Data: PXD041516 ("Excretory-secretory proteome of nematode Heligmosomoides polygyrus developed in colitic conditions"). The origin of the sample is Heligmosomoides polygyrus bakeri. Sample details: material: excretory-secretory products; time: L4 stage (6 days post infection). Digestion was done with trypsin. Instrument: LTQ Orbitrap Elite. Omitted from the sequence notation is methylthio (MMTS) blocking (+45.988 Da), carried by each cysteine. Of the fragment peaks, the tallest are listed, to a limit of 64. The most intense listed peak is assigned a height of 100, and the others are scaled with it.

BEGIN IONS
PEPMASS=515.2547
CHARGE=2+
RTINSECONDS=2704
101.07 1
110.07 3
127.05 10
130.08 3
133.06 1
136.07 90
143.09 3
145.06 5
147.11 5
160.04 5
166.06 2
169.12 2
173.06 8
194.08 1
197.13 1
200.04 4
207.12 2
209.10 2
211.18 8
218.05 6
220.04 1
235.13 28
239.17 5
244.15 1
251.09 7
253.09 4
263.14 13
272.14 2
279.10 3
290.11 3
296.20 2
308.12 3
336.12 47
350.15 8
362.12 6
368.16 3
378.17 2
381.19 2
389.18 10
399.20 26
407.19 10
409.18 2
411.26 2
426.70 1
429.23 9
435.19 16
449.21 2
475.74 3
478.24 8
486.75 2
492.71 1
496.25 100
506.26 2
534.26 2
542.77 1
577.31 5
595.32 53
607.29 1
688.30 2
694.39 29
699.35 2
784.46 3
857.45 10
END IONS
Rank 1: GDYVVPHDK - secure, 99%
PTMs: none
Calculated mass: 1028.4927 Da
Share of listed intensity explained: 78%
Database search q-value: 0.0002
Source protein: Transthyretin-like family protein (HPBE_LOCUS9296, A0A183FP04)
Residues: 100-108
Taxon: Heligmosomoides polygyrus
Measured neutral mass: 1028.495 Da
Order not fixed by the main ion series: H7-D8
Assigned peaks: 496.25 is y(4); 136.07 is Imm-Y; 595.32 is y(5); 336.12 is b(3); 694.39 is y(6); 399.20 is y(3); 435.19 is b(4); 263.14 is int. YV; 857.45 is y(7); 407.19 is a(4); 429.23 is y(7) 2+; 350.15 is int. PHD; 173.06 is b(2); 478.24 is y(4)-H2O; 577.31 is y(5)-H2O; 147.11 is y(1); 145.06 is a(2); 253.09 is int. HD; 110.07 is Imm-H; 279.10 is int. DY; 308.12 is a(3); 449.21 is int. VPHD; 381.19 is y(3)-H2O; 506.26 is a(5); 378.17 is int. DYV; 486.75 is y(8) 2+; 296.20 is int. VVP; 534.26 is b(5); 197.13 is int. VP